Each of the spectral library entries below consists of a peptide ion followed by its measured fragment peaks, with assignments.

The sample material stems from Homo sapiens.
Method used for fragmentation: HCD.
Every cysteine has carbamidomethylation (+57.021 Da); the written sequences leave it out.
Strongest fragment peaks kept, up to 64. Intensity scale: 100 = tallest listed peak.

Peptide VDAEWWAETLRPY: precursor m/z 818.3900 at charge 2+
125.391 2
130.065 3
131.519 2
136.075 4 Imm-Y
147.112 3
152.594 2
159.092 18 Imm-W
171.078 3
201.087 7 internal AE
204.657 2
215.102 24 b2
249.162 3
254.160 4 internal RP
279.106 5
279.134 100 y2
284.160 15
286.140 19 b3
286.919 3
301.301 3
302.167 3
310.179 5
316.116 16 internal DAE
355.068 4
369.178 4
372.245 3
387.164 3 internal AEW
415.180 14 b4
418.311 4
435.236 46 y3
502.195 21 internal DAEW
512.221 4
548.321 13 y4
556.242 6
571.321 7
573.265 13 a5
583.248 6 b5-18
601.261 16 b5
649.364 35 y5
688.269 5
757.400 6
768.432 18
778.412 28 y6
787.338 5 b6
849.449 72 y7
917.414 5
943.490 5
1035.528 65 y8
1221.614 27 y9
1259.570 5
1357.660 34 b11
1636.494 5
Conf.: 90%